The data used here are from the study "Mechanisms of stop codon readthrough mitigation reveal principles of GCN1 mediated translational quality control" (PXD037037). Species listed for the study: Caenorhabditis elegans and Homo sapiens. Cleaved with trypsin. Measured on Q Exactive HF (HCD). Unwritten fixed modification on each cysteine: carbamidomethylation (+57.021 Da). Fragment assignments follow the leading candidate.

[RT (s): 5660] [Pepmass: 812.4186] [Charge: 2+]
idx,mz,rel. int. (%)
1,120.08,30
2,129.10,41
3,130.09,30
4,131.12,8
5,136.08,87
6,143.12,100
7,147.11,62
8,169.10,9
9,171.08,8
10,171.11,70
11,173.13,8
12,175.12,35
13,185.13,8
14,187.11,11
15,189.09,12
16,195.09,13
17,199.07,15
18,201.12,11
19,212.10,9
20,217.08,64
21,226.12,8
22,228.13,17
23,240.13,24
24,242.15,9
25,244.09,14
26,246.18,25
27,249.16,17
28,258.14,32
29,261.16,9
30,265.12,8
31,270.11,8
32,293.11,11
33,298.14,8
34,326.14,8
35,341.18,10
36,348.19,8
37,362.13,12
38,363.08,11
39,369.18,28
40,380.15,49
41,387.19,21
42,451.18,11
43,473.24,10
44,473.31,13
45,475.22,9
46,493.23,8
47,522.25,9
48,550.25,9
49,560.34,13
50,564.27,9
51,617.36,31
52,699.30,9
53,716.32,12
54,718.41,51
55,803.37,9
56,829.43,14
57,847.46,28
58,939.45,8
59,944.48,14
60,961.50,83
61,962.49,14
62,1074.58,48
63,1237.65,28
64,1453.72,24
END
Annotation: y1 +K (147.11), y2 +V (246.18), y4 +NI (473.31), y5 +S (560.34), y6 +G (617.36), y7 +T (718.41), y8 +E (847.46), y9 +N (961.50), y10 +L (1074.58), y11 +Y (1237.65), y13 +SE (1453.72), b2 +AV (171.11), b3 +S (258.14), b4 +E (387.19), b5 +Y (550.25), y1-H2O (129.10), y1-NH3 (130.09), y8-H2O (829.43), b3-H2O (240.13), b4-H2O (369.18), a2 (143.12), a5 (522.25), int(VS-H2O) (169.10), int(VS) (187.11), int(SE-CO) (189.09), int(SE-H2O) (199.07), int(SE) (217.08), int(LN) (228.13), int(NE) (244.09), int(EY-CO) (265.12), int(EY) (293.11), int(SEY-H2O) (362.13), int(SEY) (380.15), int(SEYL) (493.23), imm. Y (136.08)
First choice: AVSEYLNETGSNIVK, probability 0.99
Modified residues: none | Mass error: +4.6 ppm | Matched intensity: 77% | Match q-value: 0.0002 | Measured neutral mass: 1622.823 Da | Order taken from the database: A1-V2, N12-I13